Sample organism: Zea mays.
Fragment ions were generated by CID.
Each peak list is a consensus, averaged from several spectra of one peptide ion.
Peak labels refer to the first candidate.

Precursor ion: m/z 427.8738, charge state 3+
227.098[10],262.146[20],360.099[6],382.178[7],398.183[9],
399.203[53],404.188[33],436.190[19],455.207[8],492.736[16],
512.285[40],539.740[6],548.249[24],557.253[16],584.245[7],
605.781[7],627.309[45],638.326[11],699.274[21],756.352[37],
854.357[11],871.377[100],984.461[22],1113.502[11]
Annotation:
227.10	PE internal
262.15	y2
360.10	DED internal
382.18	y3-NH3
399.20	y3
404.19	y10(3+)
436.19	y7(2+)
455.21	PEID internal
492.74	y8(2+)
512.29	y4
548.25	y9-H2O(2+)
557.25	y9(2+)
584.25	PEIDE internal
605.78	y10(2+)
627.31	y5
699.27	PEIDED internal
756.35	y6
854.36	y7-NH3
871.38	y7
984.46	y8
1113.50	y9
Candidate peptides:
1. APEIDEDLHSR (confidence 99%)
Molecular formula: C53H84N16O21; Explained intensity: 95%; Residues the ladder does not order: S10-R11